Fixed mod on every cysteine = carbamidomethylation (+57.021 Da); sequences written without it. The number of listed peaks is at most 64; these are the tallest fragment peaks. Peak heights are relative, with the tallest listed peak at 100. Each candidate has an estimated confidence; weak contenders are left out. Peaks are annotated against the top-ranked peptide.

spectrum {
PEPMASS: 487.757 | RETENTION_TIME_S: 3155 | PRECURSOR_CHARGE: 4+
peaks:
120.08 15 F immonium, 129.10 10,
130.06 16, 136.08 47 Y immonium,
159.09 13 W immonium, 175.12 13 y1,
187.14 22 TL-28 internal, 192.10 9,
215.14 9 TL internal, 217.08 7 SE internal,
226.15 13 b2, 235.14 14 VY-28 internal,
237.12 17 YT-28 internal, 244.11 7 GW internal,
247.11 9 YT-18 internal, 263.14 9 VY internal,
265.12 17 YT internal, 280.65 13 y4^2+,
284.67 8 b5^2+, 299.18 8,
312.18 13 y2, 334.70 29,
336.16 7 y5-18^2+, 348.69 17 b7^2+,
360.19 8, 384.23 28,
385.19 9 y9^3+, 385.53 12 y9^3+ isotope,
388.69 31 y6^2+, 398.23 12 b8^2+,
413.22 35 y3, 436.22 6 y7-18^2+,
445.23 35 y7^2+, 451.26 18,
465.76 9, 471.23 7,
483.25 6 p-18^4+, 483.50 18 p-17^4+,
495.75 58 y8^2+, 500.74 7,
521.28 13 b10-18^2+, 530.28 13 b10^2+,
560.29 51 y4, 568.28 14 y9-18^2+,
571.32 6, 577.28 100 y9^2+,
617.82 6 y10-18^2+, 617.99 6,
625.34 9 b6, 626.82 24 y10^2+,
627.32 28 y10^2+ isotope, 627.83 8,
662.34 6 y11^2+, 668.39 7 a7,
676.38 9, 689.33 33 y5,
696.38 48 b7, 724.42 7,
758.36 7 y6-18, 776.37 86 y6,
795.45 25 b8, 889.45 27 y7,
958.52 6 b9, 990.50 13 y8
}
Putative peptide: PKVGWGAVYTLSEFTHR
Reliability: secure, 99%
Modifications: none; Elemental formula: C91H134N24O24; Source protein: Protein N-terminal glutamine amidohydrolase (NTAQ1, Q96HA8); Position in protein: 183-199; Species: Homo sapiens; Precursor neutral mass: 1946.999 Da

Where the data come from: Sample from Homo sapiens. The experiment used HCD for fragmentation.